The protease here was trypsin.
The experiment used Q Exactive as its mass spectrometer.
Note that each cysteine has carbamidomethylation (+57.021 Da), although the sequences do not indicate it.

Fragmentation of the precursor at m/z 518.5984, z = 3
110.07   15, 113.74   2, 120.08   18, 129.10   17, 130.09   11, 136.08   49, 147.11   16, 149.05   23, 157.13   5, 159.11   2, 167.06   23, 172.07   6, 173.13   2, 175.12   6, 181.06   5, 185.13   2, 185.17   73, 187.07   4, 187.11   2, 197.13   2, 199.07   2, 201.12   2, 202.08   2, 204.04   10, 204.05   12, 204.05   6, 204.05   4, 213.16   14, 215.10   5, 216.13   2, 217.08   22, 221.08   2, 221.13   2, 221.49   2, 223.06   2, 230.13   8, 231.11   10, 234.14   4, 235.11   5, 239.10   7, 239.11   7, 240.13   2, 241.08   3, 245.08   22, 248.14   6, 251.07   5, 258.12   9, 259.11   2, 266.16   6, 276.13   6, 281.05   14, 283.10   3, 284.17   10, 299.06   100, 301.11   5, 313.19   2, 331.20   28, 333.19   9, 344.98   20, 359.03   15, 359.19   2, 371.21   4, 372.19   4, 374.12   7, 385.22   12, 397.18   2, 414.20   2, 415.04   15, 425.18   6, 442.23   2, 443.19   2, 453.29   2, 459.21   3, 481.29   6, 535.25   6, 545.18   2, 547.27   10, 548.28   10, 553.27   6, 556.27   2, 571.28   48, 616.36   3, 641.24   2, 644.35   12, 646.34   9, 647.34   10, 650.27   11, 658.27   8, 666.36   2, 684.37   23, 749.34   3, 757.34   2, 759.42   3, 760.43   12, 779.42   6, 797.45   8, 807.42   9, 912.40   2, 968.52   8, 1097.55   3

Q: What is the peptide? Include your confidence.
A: LVDEEGNLIGETHK (firm)

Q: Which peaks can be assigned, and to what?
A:
H immonium 110.07
y(1)-H2O 129.10
y(1)-NH3 130.09
y(1) 147.11
a(2) 185.17
b(2) 213.16
y(2)-H2O 266.16
internal EGN-H2O 283.10
y(2) 284.17
internal EGN 301.11
internal DEE 374.12
y(3) 385.22
internal EGNL 414.20
internal GETH 425.18
y(5)-H2O 553.27
y(5) 571.28
y(6)-H2O 666.36
y(6) 684.37
b(7) 757.34
y(7) 797.45
y(9) 968.52
y(10) 1097.55

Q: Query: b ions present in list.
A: b2 and b7.